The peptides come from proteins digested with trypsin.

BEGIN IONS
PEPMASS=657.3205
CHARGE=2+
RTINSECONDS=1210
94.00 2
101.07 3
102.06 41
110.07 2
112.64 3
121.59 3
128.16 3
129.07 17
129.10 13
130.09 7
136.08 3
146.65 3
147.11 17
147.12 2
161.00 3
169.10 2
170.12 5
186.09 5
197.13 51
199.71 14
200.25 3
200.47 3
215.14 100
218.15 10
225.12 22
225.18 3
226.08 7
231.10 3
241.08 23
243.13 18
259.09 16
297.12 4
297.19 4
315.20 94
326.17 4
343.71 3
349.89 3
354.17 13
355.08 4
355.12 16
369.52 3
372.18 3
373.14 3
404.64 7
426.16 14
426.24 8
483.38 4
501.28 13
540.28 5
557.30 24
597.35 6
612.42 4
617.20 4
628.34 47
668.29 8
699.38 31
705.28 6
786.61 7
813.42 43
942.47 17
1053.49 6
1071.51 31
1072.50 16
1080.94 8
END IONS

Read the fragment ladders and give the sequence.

For precursor m/z 657.3205 and charge 2+: neutral mass 1312.626 Da.

Stepping through the y ions from the C-terminus, beginning from water plus a proton (19.018):
y1 147.11: +128.09 = K
y2 218.15: +71.04 = A
y3 315.20: +97.05 = P
y5 557.30: +242.10 = a gap that may be N + Q (this step gives no order)
y6 628.34: +71.04 = A
y7 699.38: +71.04 = A
y8 813.42: +114.04 = N
y9 942.47: +129.05 = E
y10 1071.51: +129.04 = E
Last y -> MH+ (whole peptide): 242.12 = a gap that may be E + L/I, or K + N (this step gives no order)

For the b series, read from the N-terminus and start from a proton (1.007):
b2 243.13: +242.12 = a gap that may be E + L/I, or K + N (this step gives no order)
b3 372.18: +129.05 = E

Reading, N- to C-terminus: [242.12]EENAA[242.10]PAK (unresolved stretches are given as masses).

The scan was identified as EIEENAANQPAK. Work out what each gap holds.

242.12 = EI (calculated 242.127)
242.10 = NQ (calculated 242.102)
Its calculated mass is 1312.626 Da, and the precursor gives 1312.626.

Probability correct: 99%
Fragment annotation: {"101.07": "imm. Q", "102.06": "a1", "129.10": "y1-H2O", "130.09": "y1-NH3", "147.11": "y1", "169.10": "int(PA)", "186.09": "int(NA)", "215.14": "a2", "218.15": "y2", "225.12": "b2-H2O", "231.10": "int(EE-CO)", "241.08": "int(EE-H2O)", "243.13": "b2", "259.09": "int(EE)", "297.19": "y3-H2O", "315.20": "y3", "354.17": "b3-H2O", "355.12": "int(EEN-H2O)", "372.18": "b3", "373.14": "int(EEN)", "426.24": "y4-NH3", "540.28": "y5-NH3", "557.30": "y5", "628.34": "y6", "668.29": "b6-H2O", "699.38": "y7", "813.42": "y8", "942.47": "y9", "1053.49": "y10-H2O", "1071.51": "y10"}